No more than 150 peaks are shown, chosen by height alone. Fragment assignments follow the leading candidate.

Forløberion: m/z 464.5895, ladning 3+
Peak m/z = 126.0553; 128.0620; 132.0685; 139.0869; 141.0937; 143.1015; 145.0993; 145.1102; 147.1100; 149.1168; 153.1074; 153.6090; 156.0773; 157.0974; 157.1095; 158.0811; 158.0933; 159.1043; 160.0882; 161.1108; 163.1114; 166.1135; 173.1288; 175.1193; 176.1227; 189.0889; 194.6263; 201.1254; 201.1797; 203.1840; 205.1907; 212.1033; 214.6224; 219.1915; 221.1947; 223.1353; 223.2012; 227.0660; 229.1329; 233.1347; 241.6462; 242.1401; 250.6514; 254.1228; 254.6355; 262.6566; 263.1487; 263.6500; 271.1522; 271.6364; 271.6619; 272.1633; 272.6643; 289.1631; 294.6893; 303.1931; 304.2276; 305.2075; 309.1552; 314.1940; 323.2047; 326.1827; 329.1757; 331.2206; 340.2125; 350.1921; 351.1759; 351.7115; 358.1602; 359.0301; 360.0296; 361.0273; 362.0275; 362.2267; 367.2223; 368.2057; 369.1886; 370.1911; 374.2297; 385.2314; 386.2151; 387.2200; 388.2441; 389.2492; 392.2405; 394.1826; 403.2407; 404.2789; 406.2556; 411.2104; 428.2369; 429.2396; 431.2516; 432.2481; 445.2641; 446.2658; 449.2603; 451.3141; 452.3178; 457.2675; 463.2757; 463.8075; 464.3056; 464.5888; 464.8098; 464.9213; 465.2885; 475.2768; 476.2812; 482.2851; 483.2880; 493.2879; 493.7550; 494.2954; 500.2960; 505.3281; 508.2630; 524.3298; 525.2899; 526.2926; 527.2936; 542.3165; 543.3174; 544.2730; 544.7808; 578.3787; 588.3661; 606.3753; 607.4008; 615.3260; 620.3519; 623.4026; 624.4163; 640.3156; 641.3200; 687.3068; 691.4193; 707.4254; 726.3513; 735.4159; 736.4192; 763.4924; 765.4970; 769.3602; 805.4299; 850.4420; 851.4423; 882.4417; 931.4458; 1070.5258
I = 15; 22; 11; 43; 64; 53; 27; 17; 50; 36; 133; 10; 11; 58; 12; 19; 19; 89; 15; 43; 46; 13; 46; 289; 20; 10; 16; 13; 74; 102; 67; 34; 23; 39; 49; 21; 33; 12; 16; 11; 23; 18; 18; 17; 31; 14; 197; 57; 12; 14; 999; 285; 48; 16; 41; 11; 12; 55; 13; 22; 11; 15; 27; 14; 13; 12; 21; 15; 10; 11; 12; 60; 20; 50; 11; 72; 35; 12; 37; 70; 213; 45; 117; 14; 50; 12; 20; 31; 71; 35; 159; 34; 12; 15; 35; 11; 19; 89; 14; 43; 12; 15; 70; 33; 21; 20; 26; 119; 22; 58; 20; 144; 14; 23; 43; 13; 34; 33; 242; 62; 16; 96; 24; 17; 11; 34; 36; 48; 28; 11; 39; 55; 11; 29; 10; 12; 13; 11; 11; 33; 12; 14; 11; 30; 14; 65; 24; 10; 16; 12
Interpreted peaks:
y1: 175.1193
y2: 331.2206
y2^2: 166.1135
y3: 445.2641
y3^2: 223.1353
y4: 542.3165
y4^2: 271.6619
y5^2: 329.1757
y8^2: 493.7550
b2: 493.2879
b3: 606.3753
b4: 735.4159
b5: 850.4420
y1-H2O: 157.1095
y1-NH3: 158.0933
y2-NH3: 314.1940
y3-NH3: 428.2369
y3-NH3^2: 214.6224
y4-NH3: 525.2899
y4-NH3^2: 263.1487
y5-NH3: 640.3156
y6-NH3: 769.3602
y7-NH3: 882.4417
b3-H2O: 588.3661
a3: 578.3787
a4: 707.4254
precursor^3: 464.5888
internal SL-CO: 173.1288
internal SL: 201.1254
internal PN: 212.1033
internal NR: 271.1522
internal LED: 358.1602
internal PNR: 368.2057
y1 M+1: 176.1227
y4-NH3^2 M+1: 263.6500
y4^2 M+1: 272.1633
y4^2 M+2: 272.6643
y3-NH3 M+1: 429.2396
y3 M+1: 446.2658
precursor^3 M+1: 464.9213
b2 M+1: 494.2954
y4-NH3 M+1: 526.2926
y4-NH3 M+2: 527.2936
y4 M+1: 543.3174
y5-NH3 M+1: 641.3200
b4 M+1: 736.4192
b5 M+1: 851.4423
Ranked matches: {"[iTRAQ8plex]-TSLEDPNRR": "99%"}
Formula: C50[13C]7H98N19[15N]O20
Precursor error: -0.3 ppm
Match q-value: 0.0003
Residues the ladder does not order: none

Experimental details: This sample is of Sus scrofa domesticus origin. Conditions of this sample: run type: fraction series; strain: Duroc x Landrace x Large White crossbred; material: longissimus dorsi skeletal muscle; multiplexed diets: control (1.31% lysine), lysine deficiency (0.83% lysine), lysine rescue, pooled reference; fraction: 8. Peptides were generated by digestion with trypsin. Mass spectrometer: Orbitrap Fusion. Fragmentation method: HCD.